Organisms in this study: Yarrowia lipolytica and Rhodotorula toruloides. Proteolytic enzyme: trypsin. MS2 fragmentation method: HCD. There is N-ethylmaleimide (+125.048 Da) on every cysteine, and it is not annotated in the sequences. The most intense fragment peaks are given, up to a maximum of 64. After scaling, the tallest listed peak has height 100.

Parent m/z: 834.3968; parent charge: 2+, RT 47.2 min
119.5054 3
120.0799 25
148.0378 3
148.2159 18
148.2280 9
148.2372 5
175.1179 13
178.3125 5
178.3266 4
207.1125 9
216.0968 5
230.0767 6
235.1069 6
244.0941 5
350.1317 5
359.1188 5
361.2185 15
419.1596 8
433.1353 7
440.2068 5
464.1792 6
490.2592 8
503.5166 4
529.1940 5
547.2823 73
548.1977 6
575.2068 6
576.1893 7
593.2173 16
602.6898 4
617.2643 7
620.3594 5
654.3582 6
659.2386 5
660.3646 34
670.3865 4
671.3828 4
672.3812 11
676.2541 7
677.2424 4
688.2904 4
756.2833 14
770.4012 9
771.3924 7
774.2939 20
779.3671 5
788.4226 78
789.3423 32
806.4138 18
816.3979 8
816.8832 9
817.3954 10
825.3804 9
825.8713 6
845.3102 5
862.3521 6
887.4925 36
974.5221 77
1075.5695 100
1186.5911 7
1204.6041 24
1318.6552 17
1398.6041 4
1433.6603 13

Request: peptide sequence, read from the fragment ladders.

The precursor sits at m/z 834.3968 with charge 2+, so the neutral mass is 1666.779 Da.

With water plus a proton (19.018) as the starting point, the y ladder from the C-terminus reads:
y1 175.1179: +156.1001 = R
y3 361.2185: +186.1006 = a gap that may be S + V (this step gives no order)
y4 490.2592: +129.0407 = E
y5 547.2823: +57.0231 = G
y6 660.3646: +113.0823 = L/I
y7 788.4226: +128.0580 = Q
y8 887.4925: +99.0699 = V
y9 974.5221: +87.0296 = S
y10 1075.5695: +101.0474 = T
y11 1204.6041: +129.0346 = E
y12 1318.6552: +114.0511 = N
MH+ minus the last y ion: 349.13 = a gap that may be W + Y (this step gives no order)

The b ladder begins at 1.007 (a proton) and is read from the N-terminus:
b2 235.1069: +234.0996 = a gap that may be A + Y, or F + S, or H + P (this step gives no order)
b3 350.1317: +115.0248 = D
b4 464.1792: +114.0475 = N
b5 593.2173: +129.0381 = E

Sequence with mass gaps: [234.0996 Da]DNETSVQLGE[186.1006 Da]R. L stands for leucine or isoleucine, which have the same mass.

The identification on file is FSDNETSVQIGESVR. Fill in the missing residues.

234.0996 Da is FS, whose residues add up to 234.100.
186.1006 Da is SV, whose residues add up to 186.100.
The whole peptide comes to 1666.780 Da, against 1666.779 measured.

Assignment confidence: 99%
Assigned peaks: y10+ 1075.5695 | y7+ 788.4226 | y9+ 974.5221 | y5+ 547.2823 | y8+ 887.4925 | y6+ 660.3646 | immonium F 120.0799 | y11+ 1204.6041 | y12+ 1318.6552 | b5+ 593.2173 | y3+ 361.2185 | y1+ 175.1179 | precursor-H2O++ 825.3804 | a2+ 207.1125 | y4+ 490.2592 | y11-H2O+ 1186.5911 | b5-NH3+ 576.1893 | b6-H2O+ 676.2541 | y7-NH3+ 771.3924 | internal-DN 230.0767 | b8-H2O+ 862.3521 | b4+ 464.1792 | b5-H2O+ 575.2068 | b2+ 235.1069 | b3+ 350.1317 | internal-NE-CO 216.0968 | internal-DNE 359.1188 | internal-NE 244.0941 | b6-NH3+ 677.2424